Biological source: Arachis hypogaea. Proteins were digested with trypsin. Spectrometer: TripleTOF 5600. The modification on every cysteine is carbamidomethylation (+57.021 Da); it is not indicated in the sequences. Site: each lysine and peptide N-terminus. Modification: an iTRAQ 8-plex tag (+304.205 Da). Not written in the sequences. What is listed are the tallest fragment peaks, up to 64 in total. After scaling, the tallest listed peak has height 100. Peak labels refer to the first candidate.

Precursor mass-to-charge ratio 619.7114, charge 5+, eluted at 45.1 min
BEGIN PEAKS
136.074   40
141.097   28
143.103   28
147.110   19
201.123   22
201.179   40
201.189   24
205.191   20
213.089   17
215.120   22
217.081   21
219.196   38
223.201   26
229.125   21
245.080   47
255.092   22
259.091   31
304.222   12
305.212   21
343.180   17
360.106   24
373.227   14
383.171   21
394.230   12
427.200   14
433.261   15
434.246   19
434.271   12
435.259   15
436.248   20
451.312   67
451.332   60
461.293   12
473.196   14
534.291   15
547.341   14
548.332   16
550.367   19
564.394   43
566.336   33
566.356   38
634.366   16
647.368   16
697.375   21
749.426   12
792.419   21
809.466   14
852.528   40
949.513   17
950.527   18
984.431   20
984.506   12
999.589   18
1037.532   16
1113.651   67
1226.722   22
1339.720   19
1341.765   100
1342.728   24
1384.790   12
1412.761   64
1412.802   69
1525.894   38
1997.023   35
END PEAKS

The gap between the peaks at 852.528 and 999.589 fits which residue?
The gap amounts to 147.061; the matching residue is phenylalanine (F) at residue mass 147.068.

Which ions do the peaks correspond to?
y1 +K (451.312); y2 +D (566.336); y3 +M (697.375); y6 +GDD (984.431); b2 +KD (852.528); b3 +F (999.589); b4 +N (1113.651); b5 +I (1226.722); b6 +D (1341.765); b7 +A (1412.802); b8 +L (1525.894); y1-NH3 (434.271); y2-H2O (548.332); a7 (1384.790); cleaved tag (305.212)

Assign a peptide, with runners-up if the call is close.
#1 KDFNIDALLDEDLGDDMDK	99%

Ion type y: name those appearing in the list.
y1, y2, y3 and y6.

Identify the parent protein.
CRAL-TRIO domain-containing protein (Ahy_A03g015855, A0A445E1M2), residues 188 to 206.

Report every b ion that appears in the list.
b2, b3, b4, b5, b6, b7 and b8.